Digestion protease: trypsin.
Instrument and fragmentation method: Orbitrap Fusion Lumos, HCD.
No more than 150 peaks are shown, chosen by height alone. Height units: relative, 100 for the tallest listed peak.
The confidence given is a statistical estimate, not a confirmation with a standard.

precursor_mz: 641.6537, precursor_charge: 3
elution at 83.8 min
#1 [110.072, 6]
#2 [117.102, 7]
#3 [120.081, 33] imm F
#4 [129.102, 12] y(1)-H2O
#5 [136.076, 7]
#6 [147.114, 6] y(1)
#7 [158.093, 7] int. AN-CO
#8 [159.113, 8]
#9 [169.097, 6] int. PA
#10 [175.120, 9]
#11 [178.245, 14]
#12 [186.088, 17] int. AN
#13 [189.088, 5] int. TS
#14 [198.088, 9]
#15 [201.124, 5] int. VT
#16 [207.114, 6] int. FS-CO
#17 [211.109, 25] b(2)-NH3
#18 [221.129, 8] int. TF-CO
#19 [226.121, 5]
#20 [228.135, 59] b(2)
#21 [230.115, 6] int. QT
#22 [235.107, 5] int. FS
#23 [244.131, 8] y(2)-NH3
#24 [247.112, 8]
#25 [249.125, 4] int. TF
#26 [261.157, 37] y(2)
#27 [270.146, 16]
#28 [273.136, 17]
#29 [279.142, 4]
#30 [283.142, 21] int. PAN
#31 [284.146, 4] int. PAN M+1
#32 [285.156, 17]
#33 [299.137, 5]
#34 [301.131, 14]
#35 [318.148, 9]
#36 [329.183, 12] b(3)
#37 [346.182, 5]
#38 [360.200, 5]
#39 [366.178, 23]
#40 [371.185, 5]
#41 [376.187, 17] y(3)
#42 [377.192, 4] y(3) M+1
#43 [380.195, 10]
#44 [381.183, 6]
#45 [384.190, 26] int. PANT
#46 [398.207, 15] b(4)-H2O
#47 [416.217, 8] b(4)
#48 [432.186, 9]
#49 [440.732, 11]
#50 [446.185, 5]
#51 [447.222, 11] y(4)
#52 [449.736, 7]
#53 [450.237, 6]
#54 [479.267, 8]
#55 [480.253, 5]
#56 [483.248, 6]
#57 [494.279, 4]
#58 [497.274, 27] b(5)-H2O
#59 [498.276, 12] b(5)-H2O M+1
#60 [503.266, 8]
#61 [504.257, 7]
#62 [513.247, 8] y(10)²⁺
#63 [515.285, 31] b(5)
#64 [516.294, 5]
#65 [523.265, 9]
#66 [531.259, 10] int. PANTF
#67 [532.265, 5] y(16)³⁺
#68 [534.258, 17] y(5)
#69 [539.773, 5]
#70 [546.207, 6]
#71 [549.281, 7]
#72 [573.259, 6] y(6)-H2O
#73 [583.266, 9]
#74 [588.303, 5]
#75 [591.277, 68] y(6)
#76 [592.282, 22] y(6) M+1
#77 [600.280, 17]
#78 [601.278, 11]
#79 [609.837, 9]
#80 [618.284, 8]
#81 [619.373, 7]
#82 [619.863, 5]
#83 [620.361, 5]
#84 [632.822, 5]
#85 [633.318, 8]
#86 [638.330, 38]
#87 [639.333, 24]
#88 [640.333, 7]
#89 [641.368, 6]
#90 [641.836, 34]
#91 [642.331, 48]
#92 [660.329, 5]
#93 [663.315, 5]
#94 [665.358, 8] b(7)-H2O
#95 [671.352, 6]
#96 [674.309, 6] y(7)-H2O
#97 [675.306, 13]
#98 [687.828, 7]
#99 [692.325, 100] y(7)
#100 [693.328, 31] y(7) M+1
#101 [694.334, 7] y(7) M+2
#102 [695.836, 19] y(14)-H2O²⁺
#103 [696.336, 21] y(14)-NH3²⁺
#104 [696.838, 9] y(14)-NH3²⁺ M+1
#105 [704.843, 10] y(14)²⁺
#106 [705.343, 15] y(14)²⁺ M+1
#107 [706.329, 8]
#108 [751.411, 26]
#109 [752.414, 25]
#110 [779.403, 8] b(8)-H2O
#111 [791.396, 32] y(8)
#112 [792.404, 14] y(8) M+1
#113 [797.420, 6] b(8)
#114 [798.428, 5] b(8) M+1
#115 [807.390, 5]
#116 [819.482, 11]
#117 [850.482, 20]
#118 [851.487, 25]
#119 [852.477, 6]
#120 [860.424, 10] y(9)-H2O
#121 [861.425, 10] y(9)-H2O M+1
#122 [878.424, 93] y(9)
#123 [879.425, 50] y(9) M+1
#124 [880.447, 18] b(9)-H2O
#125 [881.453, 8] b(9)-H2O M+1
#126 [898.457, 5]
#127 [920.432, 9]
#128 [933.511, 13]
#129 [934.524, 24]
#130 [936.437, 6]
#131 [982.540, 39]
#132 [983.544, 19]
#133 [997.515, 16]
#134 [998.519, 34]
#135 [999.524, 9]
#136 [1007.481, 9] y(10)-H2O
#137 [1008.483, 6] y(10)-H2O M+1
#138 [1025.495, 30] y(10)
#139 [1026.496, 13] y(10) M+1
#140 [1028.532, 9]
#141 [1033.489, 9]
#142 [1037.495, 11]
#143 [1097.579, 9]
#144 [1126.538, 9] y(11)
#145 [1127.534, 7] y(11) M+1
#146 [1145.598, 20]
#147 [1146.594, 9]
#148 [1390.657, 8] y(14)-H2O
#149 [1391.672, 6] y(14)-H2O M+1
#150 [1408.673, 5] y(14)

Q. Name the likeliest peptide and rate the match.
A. VQTSVPANTFSVTGSADNK (almost certain)